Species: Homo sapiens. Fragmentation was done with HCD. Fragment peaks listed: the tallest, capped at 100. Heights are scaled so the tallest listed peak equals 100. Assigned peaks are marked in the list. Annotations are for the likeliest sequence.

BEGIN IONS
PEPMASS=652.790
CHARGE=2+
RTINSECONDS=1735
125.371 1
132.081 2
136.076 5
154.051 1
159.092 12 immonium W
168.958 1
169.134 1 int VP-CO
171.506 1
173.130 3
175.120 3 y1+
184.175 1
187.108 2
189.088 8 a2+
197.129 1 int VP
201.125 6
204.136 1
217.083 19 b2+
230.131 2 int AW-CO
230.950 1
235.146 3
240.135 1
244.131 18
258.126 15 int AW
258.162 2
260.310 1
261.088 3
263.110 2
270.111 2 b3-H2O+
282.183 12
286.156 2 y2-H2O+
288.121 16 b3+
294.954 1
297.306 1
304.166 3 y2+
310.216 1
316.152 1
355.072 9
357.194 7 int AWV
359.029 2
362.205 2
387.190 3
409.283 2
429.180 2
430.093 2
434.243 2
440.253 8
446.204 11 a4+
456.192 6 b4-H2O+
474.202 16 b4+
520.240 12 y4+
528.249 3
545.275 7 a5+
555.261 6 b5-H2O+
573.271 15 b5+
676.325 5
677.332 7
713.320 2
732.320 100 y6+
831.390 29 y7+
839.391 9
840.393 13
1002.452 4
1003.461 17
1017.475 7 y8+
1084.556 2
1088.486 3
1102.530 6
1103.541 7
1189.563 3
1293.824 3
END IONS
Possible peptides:
- SEAWVPDSEER - fairly confident
Modified residues: none | Bonds covered: 7 of 10 | Protein match: Coiled-coil domain-containing protein 97 (CCDC97, Q96F63) | Stretches of unproven order: S1-E2, P6-D7, S8-E9